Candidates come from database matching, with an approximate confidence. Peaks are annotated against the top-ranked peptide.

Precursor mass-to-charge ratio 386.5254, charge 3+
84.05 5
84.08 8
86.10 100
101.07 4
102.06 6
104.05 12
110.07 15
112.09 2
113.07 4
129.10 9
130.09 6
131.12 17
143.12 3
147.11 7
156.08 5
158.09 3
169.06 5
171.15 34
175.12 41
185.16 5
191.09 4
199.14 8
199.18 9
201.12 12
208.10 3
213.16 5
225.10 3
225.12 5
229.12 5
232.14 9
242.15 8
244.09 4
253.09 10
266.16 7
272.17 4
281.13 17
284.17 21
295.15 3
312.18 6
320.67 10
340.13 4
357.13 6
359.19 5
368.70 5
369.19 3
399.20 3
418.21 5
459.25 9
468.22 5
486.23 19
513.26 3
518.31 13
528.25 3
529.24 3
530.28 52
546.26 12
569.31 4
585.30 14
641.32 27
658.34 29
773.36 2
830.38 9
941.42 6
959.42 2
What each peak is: y1 +K = 147.11, y2 +H = 284.17, y3 +D = 399.20, y4 +S = 486.23, y5 +V = 585.30, y7 +GM = 773.36, y8 +G = 830.38, y9 +E = 959.42, b2 +VV = 199.14, y1-H2O = 129.10, y1-NH3 = 130.09, y2-H2O = 266.16, y4-H2O = 468.22, y9-H2O = 941.42, a2 = 171.15, int(EGG) = 244.09, int(SDH) = 340.13, imm. E-H2O = 84.05, imm. K-NH3 = 84.08, imm. E = 102.06, imm. M = 104.05, imm. H = 110.07
Candidate: VVEGGMVSDHK
Confidence in the match: 0.99
PTMs: none
Chemical formula: C48H80N14O17S
Precursor mass error: -0.2 ppm
Explained intensity: 30%
Backbone bonds with an ion: 8 of 10
Order taken from the database: G5-M6

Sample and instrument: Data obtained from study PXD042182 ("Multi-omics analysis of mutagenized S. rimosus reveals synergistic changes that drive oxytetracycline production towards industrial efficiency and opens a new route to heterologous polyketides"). This one is from Streptomyces rimosus subsp. rimosus. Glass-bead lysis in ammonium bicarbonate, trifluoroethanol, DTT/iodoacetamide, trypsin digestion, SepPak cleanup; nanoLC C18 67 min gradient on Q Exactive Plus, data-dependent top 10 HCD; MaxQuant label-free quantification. Sample details: material: cells. The enzyme used for digestion was trypsin. Fragments with a clear isotope pattern were recalculated as singly charged ions.